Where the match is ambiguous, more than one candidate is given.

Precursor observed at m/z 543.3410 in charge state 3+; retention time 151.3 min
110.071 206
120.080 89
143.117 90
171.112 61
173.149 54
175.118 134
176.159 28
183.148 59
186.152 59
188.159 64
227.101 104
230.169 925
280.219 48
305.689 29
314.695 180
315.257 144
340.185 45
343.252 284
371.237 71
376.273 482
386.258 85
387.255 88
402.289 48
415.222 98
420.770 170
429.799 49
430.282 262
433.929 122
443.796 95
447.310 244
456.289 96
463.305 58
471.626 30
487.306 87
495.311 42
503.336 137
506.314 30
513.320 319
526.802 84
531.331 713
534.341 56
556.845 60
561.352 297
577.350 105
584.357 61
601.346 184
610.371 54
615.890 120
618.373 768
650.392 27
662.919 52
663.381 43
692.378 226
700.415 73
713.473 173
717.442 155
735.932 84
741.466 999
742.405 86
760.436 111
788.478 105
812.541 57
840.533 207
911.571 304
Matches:
1. [+229.1629]-LSTPLVAVGNAK[+229.1629], 99%
Mods: a TMT 6/10/11-plex tag on the N-terminus and a TMT 6/10/11-plex tag on K12 | Elemental formula: C68[13C]8H132N16[15N]2O20 | Calculated mass: 1627.0074 Da | Explained intensity: 68% | Bonds covered: 10 of 11 | Measured neutral mass: 1627.001 Da | Stretches of unproven order: P4-L5
Fragment ions: int VA-CO 143.12; int VA 171.11; whole tag 230.17; a1 315.26; b1 343.25; y1 376.27; a2 402.29; b2 430.28; y2 447.31; a3 503.34; b3-H2O 513.32; b3 531.33; y3 561.35; y4-NH3 601.35; b4-H2O 610.37; y4 618.37; y5-NH3 700.42; a5 713.47; y5 717.44; b5 741.47; y6 788.48; a6 812.54; b6 840.53; b7 911.57

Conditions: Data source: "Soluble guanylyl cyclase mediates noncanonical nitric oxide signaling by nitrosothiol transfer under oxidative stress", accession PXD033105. The study covers Mus musculus and Rattus norvegicus. Enzyme: trypsin. The instrument was Q Exactive HF.